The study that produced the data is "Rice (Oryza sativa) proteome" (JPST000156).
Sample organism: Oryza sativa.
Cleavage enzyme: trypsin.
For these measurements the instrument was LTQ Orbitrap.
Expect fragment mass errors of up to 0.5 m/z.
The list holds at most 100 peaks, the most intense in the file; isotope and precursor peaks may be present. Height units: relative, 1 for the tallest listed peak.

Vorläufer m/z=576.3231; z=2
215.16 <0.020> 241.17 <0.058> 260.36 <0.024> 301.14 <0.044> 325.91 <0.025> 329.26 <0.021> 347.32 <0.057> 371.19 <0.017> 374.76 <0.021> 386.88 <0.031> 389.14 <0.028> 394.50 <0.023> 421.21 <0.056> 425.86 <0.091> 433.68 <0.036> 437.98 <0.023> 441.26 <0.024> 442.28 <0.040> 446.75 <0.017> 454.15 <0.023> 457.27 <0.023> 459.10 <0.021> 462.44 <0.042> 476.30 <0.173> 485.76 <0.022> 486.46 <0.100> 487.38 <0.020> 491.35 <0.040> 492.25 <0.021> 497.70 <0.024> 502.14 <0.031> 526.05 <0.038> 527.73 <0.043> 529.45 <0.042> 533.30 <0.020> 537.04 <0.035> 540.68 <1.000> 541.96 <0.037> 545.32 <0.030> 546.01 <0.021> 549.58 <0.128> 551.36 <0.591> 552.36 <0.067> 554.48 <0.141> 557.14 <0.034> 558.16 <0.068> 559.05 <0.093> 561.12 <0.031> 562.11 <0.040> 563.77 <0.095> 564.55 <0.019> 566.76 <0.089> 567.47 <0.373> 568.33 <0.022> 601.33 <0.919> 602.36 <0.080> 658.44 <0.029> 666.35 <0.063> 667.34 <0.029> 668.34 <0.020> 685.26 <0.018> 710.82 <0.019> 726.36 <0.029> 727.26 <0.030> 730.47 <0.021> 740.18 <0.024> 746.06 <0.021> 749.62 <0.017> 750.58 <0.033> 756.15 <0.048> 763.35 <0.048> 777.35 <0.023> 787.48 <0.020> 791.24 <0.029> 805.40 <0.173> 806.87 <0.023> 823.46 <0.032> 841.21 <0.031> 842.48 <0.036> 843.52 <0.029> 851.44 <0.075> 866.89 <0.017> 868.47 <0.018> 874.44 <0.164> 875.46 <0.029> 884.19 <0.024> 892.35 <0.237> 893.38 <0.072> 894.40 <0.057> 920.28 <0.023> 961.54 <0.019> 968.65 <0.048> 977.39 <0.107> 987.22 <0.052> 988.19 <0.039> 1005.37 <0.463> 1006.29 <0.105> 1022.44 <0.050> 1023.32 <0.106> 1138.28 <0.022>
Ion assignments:
mz,ion
260.36,y2 +LK
347.32,y3 +S
551.36,y5 +GF
666.35,y6 +D
486.46,b4
601.33,b5 +D
658.44,b6 +G
805.40,b7 +F
892.35,b8 +S
1005.37,b9 +L
476.30,y4-18
533.30,y5-18
241.17,b2-17
874.44,b8-18
567.47,prec-18^2+
487.38,b4 isotope
552.36,y5 isotope
602.36,b5 isotope
667.34,y6 isotope
893.38,b8 isotope
1006.29,b9 isotope
Best hit: TRVEDGFSLK
ID confidence: high, 99%
Modified residues: none; Elemental formula: C50H82N14O17; Theoretical neutral mass: 1150.5982 Da; Precursor error: +29.0 ppm; Intensity explained: 49%; Backbone bonds with an ion: 6 of 9; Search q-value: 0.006; From protein: Os01g0876900 protein (Os01g0876900, Q8L4C2); Species: Oryza sativa; Order taken from the database: T1-E4